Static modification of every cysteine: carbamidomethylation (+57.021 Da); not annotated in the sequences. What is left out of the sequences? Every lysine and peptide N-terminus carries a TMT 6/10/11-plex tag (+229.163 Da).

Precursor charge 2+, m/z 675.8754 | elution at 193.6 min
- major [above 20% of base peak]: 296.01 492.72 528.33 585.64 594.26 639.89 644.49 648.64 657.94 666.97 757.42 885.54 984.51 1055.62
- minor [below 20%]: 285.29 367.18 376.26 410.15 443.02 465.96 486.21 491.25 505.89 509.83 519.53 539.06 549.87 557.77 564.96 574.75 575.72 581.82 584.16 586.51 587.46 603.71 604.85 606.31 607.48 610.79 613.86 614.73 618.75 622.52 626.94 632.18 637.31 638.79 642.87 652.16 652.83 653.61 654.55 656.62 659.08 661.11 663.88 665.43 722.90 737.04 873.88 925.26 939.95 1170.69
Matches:
1. TAELLQVANY - 0.99
Modified residues: only the fixed ones | Precursor mass error: -2.3 ppm | Intensity explained: 35% | Measured neutral mass: 1349.736 Da
Fragment annotation: y2 at 296.01; y3 at 367.18; y5 at 594.26; b4 at 644.49; p-H2O++ at 666.97; b5 at 757.42; b6 at 885.54; b7 at 984.51; b8 at 1055.62

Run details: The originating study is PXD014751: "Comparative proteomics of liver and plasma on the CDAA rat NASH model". The sample was obtained from Rattus norvegicus. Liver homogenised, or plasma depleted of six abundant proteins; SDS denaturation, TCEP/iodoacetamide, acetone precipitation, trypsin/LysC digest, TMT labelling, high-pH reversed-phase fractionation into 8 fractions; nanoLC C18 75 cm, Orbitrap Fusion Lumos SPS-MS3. Sample details: strain: Han Wistar (RjHan:WI); time: 12 weeks on diet; diet: CDAA and CSAA animals mixed in one TMT plex. Digestion enzyme: trypsin. The spectra come from Orbitrap Fusion Lumos, and fragmentation was by CID. MS2 resolution: low (0.5 m/z tolerance).